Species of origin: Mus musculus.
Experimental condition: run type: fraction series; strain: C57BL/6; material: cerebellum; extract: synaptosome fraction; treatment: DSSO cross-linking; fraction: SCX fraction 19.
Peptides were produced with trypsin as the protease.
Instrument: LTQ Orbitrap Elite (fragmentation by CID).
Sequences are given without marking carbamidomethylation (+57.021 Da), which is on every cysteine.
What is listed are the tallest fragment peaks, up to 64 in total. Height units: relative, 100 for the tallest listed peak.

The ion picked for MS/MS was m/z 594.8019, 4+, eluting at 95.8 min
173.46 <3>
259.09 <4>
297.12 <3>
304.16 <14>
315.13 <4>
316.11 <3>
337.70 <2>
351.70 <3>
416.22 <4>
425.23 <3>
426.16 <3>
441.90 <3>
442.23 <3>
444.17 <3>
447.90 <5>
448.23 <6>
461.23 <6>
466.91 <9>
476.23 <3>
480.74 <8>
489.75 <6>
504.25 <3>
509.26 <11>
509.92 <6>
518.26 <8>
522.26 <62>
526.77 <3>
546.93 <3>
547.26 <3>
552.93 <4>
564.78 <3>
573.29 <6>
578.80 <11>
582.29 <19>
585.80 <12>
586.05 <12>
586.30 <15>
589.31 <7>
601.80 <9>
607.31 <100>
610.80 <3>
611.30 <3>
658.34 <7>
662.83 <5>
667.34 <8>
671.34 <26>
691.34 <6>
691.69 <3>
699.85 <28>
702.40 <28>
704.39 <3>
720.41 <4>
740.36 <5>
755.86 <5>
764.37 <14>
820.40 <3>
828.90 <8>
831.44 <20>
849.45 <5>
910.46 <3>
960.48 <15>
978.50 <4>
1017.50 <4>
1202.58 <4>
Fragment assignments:
259.09 internal EE
297.12 internal EGQ-H2O
304.16 y(2)
315.13 internal EGQ
316.11 internal EEG
351.70 b(6)-H2O 2+
416.22 b(7)-H2O 2+
425.23 b(7) 2+
444.17 internal EEGQ
447.90 y(11) 3+
448.23 y(11) 3+ iso1
466.91 y(12) 3+
476.23 b(4)-H2O
480.74 b(8)-H2O 2+
489.75 b(8) 2+
509.26 b(9)-H2O 2+
509.92 y(13) 3+
518.26 b(9) 2+
522.26 y(8) 2+
552.93 y(14) 3+
573.29 b(10)-H2O 2+
578.80 y(9) 2+
582.29 b(10) 2+
589.31 b(5)-H2O
601.80 b(11)-H2O 2+
610.80 b(11) 2+
658.34 b(12)-H2O 2+
662.83 y(11)-NH3 2+
667.34 b(12) 2+
671.34 y(11) 2+
691.34 y(12)-NH3 2+
691.69 b(18) 3+
699.85 y(12) 2+
702.40 b(6)-H2O
720.41 b(6)
740.36 internal PREELD
755.86 y(13)-NH3 2+
764.37 y(13) 2+
828.90 y(14) 2+
831.44 b(7)-H2O
849.45 b(7)
960.48 b(8)-H2O
978.50 b(8)
1017.50 b(9)-H2O
1202.58 b(11)-H2O
Likeliest peptide: ENLHLLEEGQGLPREELDER
Match confidence: good, 90%
Runners-up: n/a
Calculated mass: 2375.1717 Da
Precursor mass error: +2.8 ppm
Matched intensity: 69%
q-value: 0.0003
Protein: Protein unc-80 homolog (Unc80, Q8BLN6)
Location: 2532-2551
Order not shown by the fragments: E1-L6, P13-D18, E19-R20